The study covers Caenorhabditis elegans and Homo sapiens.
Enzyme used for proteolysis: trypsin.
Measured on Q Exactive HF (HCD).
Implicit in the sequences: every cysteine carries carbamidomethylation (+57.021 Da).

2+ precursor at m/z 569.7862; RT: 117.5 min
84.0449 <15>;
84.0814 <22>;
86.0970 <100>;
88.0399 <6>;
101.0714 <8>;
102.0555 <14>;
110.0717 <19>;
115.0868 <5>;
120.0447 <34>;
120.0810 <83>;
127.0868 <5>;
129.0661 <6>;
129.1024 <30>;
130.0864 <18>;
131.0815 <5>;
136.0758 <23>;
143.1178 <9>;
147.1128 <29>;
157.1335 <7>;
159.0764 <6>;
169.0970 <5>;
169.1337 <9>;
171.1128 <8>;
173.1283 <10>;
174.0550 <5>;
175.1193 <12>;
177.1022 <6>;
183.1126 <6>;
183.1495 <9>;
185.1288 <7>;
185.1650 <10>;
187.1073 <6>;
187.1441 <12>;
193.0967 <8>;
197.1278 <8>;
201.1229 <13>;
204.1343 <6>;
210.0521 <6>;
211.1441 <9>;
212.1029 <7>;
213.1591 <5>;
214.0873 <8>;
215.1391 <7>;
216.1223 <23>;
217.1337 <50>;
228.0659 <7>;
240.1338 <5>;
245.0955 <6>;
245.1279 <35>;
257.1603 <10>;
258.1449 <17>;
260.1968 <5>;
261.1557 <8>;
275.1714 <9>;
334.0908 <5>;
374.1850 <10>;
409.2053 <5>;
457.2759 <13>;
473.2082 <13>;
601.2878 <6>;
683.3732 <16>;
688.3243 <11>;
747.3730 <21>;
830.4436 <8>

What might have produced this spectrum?
FPFPM(ox)LDQK
Confidence: near certain

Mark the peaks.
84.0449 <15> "imm. Q-NH3";
84.0814 <22> "imm. K-NH3";
86.0970 <100> "imm. L/I";
88.0399 <6> "imm. D";
101.0714 <8> "imm. Q";
102.0555 <14> "?";
110.0717 <19> "?";
115.0868 <5> "?";
120.0447 <34> "?";
120.0810 <83> "imm. F";
127.0868 <5> "?";
129.0661 <6> "?";
129.1024 <30> "y1-H2O";
130.0864 <18> "y1-NH3";
131.0815 <5> "?";
136.0758 <23> "?";
143.1178 <9> "?";
147.1128 <29> "y1";
157.1335 <7> "?";
159.0764 <6> "?";
169.0970 <5> "?";
169.1337 <9> "?";
171.1128 <8> "?";
173.1283 <10> "?";
174.0550 <5> "?";
175.1193 <12> "?";
177.1022 <6> "?";
183.1126 <6> "?";
183.1495 <9> "?";
185.1288 <7> "?";
185.1650 <10> "?";
187.1073 <6> "?";
187.1441 <12> "?";
193.0967 <8> "?";
197.1278 <8> "?";
201.1229 <13> "?";
204.1343 <6> "?";
210.0521 <6> "?";
211.1441 <9> "?";
212.1029 <7> "?";
213.1591 <5> "?";
214.0873 <8> "?";
215.1391 <7> "?";
216.1223 <23> "?";
217.1337 <50> "a2";
228.0659 <7> "?";
240.1338 <5> "?";
245.0955 <6> "int. PM(ox)";
245.1279 <35> "b2";
257.1603 <10> "y2-H2O";
258.1449 <17> "y2-NH3";
260.1968 <5> "?";
261.1557 <8> "?";
275.1714 <9> "y2";
334.0908 <5> "?";
374.1850 <10> "y6++";
409.2053 <5> "?";
457.2759 <13> "?";
473.2082 <13> "int. PM(ox)LD";
601.2878 <6> "?";
683.3732 <16> "y6-CH4SO";
688.3243 <11> "?";
747.3730 <21> "y6";
830.4436 <8> "y7-CH4SO"

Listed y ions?
y1, y2 and y6.

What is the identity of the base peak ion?
The peak at m/z 86.0970 is imm. L/I: the immonium ion of leucine or isoleucine.